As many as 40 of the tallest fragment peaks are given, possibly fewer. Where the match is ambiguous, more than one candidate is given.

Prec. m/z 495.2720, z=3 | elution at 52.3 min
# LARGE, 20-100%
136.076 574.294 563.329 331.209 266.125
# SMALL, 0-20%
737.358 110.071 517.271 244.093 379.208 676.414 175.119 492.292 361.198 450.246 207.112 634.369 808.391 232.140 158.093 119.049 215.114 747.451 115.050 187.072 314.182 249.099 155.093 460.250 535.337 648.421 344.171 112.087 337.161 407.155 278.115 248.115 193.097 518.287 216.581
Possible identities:
#1 HQLIALAYGGEVGR (confident)
Molecular formula: C66H106N20O19 | Monoisotopic mass: 1482.7943 Da | Share of listed intensity explained: 90% | From protein: GMP synthase [glutamine-hydrolyzing] subunit A (guaAA, Q58970) | Position in protein: 79-92 | Measured neutral mass: 1482.794 Da | Termini: one end was not made by the enzyme | Residues the ladder does not order: H1-Q2
Peaks accounted for: imm. H (110.071), imm. R-NH3 (112.087), internal GG (115.050), imm. Y (136.076), y1-NH3 (158.093), y1 (175.119), internal GE (187.072), y2-NH3 (215.114), y2 (232.140), internal GGE (244.093), b2-H2O (248.115), b2-NH3 (249.099), b2 (266.125), internal YGG (278.115), y3-NH3 (314.182), y3 (331.209), b3-H2O (361.198), b3 (379.208), internal YGGE (407.155), y4 (460.250), b4 (492.292), y5 (517.271), a5 (535.337), b5 (563.329), y6 (574.294), a6 (648.421), b6 (676.414), y7 (737.358), b7 (747.451), y8 (808.391)

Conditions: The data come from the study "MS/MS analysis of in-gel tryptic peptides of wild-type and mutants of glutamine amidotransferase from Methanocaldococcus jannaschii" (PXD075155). This sample is of Methanocaldococcus jannaschii origin. Recorded for this sample: material: purified recombinant glutamine amidotransferase, in-gel tryptic peptides; genotype: D110N substitution. Proteins were digested with trypsin. The measurements were made on Q Exactive HF.